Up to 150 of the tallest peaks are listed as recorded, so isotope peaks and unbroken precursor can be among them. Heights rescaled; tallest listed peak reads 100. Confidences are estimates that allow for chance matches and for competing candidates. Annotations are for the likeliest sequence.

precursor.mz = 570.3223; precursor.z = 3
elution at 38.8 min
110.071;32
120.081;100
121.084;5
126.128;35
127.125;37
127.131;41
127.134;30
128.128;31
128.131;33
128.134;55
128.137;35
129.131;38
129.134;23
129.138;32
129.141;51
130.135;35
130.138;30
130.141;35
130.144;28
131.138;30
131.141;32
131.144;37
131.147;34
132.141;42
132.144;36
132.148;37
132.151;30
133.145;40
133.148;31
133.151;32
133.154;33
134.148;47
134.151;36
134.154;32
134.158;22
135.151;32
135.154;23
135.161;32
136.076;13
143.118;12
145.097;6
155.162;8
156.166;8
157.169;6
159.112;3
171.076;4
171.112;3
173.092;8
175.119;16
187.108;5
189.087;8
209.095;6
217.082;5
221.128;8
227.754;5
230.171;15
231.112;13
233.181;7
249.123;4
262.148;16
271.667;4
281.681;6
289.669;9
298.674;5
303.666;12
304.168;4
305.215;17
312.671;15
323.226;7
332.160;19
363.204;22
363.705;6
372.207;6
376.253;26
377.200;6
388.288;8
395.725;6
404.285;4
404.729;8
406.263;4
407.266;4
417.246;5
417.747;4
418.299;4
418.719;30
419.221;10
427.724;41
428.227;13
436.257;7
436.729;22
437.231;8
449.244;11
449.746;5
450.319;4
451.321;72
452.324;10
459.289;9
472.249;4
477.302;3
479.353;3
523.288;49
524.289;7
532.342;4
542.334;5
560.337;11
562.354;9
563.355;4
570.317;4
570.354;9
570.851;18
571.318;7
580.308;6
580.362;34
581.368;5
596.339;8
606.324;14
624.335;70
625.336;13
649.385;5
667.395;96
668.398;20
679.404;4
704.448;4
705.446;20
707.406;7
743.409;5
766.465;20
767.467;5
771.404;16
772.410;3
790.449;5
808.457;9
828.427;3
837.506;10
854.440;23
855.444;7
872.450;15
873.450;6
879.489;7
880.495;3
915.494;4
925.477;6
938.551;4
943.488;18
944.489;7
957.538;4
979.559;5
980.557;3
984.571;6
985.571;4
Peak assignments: Imm-F (120.081), Imm-F iso1 (121.084), reporter ion (126.128), reporter ion (127.125), reporter ion (127.131), reporter ion (127.134), reporter ion (128.128), reporter ion (128.131), reporter ion (128.134), reporter ion (128.137), reporter ion (129.131), reporter ion (129.134), reporter ion (129.138), reporter ion (129.141), reporter ion (130.135), reporter ion (130.138), reporter ion (130.141), reporter ion (130.144), reporter ion (131.138), reporter ion (131.141), reporter ion (131.144), reporter ion (131.147), reporter ion (132.141), reporter ion (132.144), reporter ion (132.148), reporter ion (132.151), reporter ion (133.145), reporter ion (133.148), reporter ion (133.151), reporter ion (133.154), reporter ion (134.148), reporter ion (134.151), reporter ion (134.154), reporter ion (134.158), reporter ion (135.151), reporter ion (135.154), reporter ion (135.161), int AV-CO (143.118), int TA-CO (145.097), int VS-CO (159.112), int AV (171.112), int TA (173.092), int VS (187.108), int SE-CO (189.087), int SE (217.082), int TF-CO (221.128), int TF-H2O (231.112), int TF (249.123), y2-H2O^2 (281.681), intact tag (305.215), b1 (376.253), y1 (451.321), y1 iso1 (452.324), b2-CH4SO (459.289), b2 (523.288), b2 iso1 (524.289), b3-CH4SO (560.337), y2-H2O (562.354), y2-H2O iso1 (563.355), prec^3 (570.317), y2 (580.362), y2 iso1 (581.368), a3 (596.339), b3-H2O (606.324), b3 (624.335), b3 iso1 (625.336), y3-H2O (649.385), y3 (667.395), y3 iso1 (668.398), b4-CH4SO (707.406), a4 (743.409), y4 (766.465), y4 iso1 (767.467), b4 (771.404), b4 iso1 (772.410), b5-CH4SO (808.457), y5 (837.506), b5-H2O (854.440), b5-H2O iso1 (855.444), b5 (872.450), b5 iso1 (873.450), b6-CH4SO (879.489), b6-CH4SO iso1 (880.495), a6 (915.494), b6-H2O (925.477), y6 (938.551), b6 (943.488), b6 iso1 (944.489)
Top candidate: [TMTpro]-AM[Oxidation]TFTAVSEK[TMTpro]
Confidence in the match: 99%
Modifications: a TMTpro tag on the N-terminus, oxidation on M2 and a TMTpro tag on K10
Chemical formula: C63[13C]14H127N13[15N]4O23S
Monoisotopic mass: 1707.9363 Da
Intensity explained: 78%
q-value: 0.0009
Species: Homo sapiens
Order not fixed by the main ion series: none

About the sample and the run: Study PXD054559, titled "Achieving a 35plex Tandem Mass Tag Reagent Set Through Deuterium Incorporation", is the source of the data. Sample origin: Homo sapiens. Enzyme: trypsin. Precursors were fragmented using HCD.